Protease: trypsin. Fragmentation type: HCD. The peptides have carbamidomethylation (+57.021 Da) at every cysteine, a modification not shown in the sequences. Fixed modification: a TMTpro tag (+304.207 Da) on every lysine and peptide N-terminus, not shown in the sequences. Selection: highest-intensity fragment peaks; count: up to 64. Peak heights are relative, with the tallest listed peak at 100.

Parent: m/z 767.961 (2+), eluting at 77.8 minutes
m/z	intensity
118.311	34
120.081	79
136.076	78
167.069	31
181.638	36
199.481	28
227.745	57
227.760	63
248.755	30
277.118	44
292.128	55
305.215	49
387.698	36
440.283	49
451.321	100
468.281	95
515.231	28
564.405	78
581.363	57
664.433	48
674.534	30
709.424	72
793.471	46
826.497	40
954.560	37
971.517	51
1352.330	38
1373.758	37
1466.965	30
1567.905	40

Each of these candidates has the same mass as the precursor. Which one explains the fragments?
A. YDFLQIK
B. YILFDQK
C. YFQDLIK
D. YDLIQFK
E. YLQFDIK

E. Per candidate, the matched b and y ions number 4 for A, 4 for B, 4 for C, 2 for D and 8 for E.

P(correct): 98%
Peak identities: y1 (451.32) | y2 (564.41) | y4 (826.50) | y5 (954.56) | b1 (468.28) | b2 (581.36) | b3 (709.42) | b5 (971.52) | a1 (440.28) | immonium F (120.08) | immonium Y (136.08) | whole tag (305.22)